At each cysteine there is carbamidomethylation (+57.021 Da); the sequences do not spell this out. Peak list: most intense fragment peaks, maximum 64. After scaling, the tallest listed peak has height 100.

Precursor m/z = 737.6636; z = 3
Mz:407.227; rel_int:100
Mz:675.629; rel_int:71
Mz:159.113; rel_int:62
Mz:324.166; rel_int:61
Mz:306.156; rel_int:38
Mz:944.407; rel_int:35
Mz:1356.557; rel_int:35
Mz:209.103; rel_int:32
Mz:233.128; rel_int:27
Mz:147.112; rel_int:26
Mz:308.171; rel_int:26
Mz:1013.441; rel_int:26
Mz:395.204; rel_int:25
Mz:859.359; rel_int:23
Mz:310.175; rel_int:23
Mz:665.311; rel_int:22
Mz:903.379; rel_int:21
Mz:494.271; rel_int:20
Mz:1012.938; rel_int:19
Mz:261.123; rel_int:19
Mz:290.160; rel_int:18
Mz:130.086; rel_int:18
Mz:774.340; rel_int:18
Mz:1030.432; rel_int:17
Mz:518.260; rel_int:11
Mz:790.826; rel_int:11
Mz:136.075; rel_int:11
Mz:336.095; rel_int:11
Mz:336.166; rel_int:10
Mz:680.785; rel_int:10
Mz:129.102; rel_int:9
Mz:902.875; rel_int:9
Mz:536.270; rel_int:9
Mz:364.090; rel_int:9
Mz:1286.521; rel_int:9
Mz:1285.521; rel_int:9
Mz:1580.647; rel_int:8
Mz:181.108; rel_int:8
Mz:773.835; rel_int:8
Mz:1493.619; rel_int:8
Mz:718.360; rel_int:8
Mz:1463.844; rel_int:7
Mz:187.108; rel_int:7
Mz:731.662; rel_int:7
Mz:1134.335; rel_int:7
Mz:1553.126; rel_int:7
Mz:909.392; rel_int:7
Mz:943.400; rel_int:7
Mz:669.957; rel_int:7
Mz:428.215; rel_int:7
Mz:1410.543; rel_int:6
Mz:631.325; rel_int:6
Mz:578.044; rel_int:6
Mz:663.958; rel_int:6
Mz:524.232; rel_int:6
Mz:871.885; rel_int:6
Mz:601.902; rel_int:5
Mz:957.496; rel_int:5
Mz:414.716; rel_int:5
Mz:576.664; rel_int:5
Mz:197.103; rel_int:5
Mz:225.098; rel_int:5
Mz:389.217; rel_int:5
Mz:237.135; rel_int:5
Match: SVHAVHSHAD(-18.01)GTSYDEEPYK (75%) / SVHAVHSHADGT(-18.01)SYDEEPYK (15%) / another sequence or form (10%)
Species: Saccharomyces cerevisiae
Marked peaks (top candidate):
- y3, 407.227
- y18^3, 675.629
- a2, 159.113
- b3, 324.166
- b3-18, 306.156
- y17^2, 944.407
- y12, 1356.557
- int(HA), 209.103
- int(PY-28), 233.128
- y1, 147.112
- int(VHA), 308.171
- y18^2+i, 1013.441
- b4, 395.204
- y15^2, 859.359
- y2, 310.175
- y5, 665.311
- b5, 494.271
- y18^2, 1012.938
- int(PY), 261.123
- y1-17, 130.086
- y8, 1030.432
- y4-18, 518.260
- y14^2, 790.826
- imm. Y, 136.075
- y1-18, 129.102
- b17^2, 902.875
- y4, 536.270
- y11+i, 1286.521
- y11, 1285.521
- y14, 1580.647
- int(HA-28), 181.108
- b15^2, 773.835
- y13, 1493.619
- b7, 718.360
- b2, 187.108
- precursor-18^3, 731.662
- y7, 943.400
- b8^2, 428.215
- b6, 631.325
- int(HS-28), 197.103
- int(HS), 225.098
- y3-18, 389.217
- int(VH), 237.135

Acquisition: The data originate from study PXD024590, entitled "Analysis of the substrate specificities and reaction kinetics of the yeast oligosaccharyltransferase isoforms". Species: Saccharomyces cerevisiae. Recorded for this sample: strain: BY4742 derivative; material: purified oligosaccharyltransferase complex; genotype: OST3 complex only (ost6 deletion, OST3 overexpression, OST4-1D4 tag); extract: tryptic peptides, EndoH deglycosylated. Proteins were proteolysed with trypsin. Measured on Q Exactive (HCD).